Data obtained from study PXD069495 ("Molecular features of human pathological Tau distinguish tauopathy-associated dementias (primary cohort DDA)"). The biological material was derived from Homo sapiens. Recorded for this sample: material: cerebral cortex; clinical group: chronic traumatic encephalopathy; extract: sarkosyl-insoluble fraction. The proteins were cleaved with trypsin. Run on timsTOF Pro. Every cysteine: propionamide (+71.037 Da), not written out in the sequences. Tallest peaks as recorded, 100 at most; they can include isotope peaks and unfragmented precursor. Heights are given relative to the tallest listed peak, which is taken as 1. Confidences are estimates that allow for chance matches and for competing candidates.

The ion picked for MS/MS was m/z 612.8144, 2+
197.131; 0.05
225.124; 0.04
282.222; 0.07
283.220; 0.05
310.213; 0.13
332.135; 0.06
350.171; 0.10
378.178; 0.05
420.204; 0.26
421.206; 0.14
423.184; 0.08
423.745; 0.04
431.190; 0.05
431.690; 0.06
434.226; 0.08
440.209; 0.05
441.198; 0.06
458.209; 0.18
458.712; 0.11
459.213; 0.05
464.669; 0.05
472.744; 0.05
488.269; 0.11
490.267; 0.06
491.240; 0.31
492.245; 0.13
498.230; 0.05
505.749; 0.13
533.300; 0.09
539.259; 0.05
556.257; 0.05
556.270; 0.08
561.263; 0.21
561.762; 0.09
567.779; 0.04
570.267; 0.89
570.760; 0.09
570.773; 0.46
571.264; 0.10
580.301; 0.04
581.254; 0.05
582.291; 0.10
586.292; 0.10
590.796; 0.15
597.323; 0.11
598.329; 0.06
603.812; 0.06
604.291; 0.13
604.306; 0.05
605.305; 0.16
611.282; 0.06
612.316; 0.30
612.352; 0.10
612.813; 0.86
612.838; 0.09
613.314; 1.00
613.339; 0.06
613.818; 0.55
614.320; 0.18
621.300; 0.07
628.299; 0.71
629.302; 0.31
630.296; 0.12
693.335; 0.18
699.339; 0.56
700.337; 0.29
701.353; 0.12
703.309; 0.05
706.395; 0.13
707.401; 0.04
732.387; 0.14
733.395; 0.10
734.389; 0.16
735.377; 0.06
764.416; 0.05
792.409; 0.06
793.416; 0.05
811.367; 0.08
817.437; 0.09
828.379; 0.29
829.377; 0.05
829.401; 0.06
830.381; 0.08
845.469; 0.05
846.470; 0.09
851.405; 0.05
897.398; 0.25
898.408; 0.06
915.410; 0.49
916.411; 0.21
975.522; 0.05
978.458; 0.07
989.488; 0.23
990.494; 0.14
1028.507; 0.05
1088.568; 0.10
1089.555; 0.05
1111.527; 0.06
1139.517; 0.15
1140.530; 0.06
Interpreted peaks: y3 = 420.204 | y4 = 491.240 | y5 = 628.299 | y6 = 699.339 | y6(2+) = 350.171 | y7 = 828.379 | y8 = 915.410 | y8(2+) = 458.209 | y10 = 1111.527 | y10(2+) = 556.270 | b2 = 197.131 | b3 = 310.213 | b6 = 597.323 | b7 = 734.389 | y2-NH3 = 332.135 | y8-H2O = 897.398 | y9-H2O(2+) = 505.749 | parent-H2O(2+) = 603.812 | parent(2+) = 612.813 | y3 M+1 = 421.206 | y8(2+) M+1 = 458.712 | y8(2+) M+2 = 459.213 | y4 M+1 = 492.245 | b6 M+1 = 598.329 | parent(2+) M+1 = 613.314 | parent(2+) M+2 = 613.818 | parent(2+) M+3 = 614.320 | y5 M+1 = 629.302 | y6 M+1 = 700.337 | y7 M+1 = 829.377 | y8-H2O M+1 = 898.408 | y8 M+1 = 916.411
Match: LT(-18.01)LSEAHAACR
ID confidence: highly likely
Other contenders: n/a
Elemental formula: C51H85N17O16S
Backbone bonds with an ion: 8 of 10
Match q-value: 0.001
Source protein: Hyaluronan and proteoglycan link protein 2 (HAPLN2, Q9GZV7)
Neutral mass: 1223.614 Da
Order not fixed by the main ion series: A9-R11